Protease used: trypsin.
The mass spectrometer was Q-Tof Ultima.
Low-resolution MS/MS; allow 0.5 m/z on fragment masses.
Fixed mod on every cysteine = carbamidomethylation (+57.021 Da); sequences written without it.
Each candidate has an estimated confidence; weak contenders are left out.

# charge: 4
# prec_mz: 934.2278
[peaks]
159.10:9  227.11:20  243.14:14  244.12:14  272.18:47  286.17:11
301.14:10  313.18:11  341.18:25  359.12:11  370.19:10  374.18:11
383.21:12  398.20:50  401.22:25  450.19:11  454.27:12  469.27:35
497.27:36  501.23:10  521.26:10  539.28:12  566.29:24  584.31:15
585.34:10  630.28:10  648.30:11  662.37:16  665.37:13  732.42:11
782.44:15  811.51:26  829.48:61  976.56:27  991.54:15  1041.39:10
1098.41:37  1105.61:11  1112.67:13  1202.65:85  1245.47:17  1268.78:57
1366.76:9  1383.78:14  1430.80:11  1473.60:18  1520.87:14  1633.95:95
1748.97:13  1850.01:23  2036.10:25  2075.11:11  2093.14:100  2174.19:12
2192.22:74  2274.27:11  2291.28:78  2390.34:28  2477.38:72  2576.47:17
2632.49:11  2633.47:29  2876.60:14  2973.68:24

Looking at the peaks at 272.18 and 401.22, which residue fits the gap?
The two peaks differ by 129.04; this matches glutamate (E), residue mass 129.04.

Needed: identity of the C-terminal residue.
Arginine, R.

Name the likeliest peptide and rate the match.
SALESCIPGWGVSVVVGWTDLHDISTRPGQLIAGR, probability 99%

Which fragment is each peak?
272.18 [b3]; 286.17 [y3-NH3]; 383.21 [b4-H2O]; 398.20 [y4-H2O]; 401.22 [b4]; 630.28 [b6-H2O]; 648.30 [b6]; 811.51 [y8]; 1098.41 [b21-H2O++]; 1268.78 [y12]; 1366.76 [y13-NH3]; 1383.78 [y13]; 1520.87 [y14]; 1633.95 [y15]; 1748.97 [y16]; 1850.01 [y17]; 2036.10 [y18]; 2075.11 [y19-H2O]; 2093.14 [y19]; 2174.19 [y20-H2O]; 2192.22 [y20]; 2274.27 [y21-NH3]; 2291.28 [y21]; 2390.34 [y22]; 2477.38 [y23]; 2576.47 [y24]; 2633.47 [y25]; 2876.60 [y27]; 2973.68 [y28]

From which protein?
Alcohol dehydrogenase 1-like (LOC115566408, A0A671WYC0), residues 310 to 344.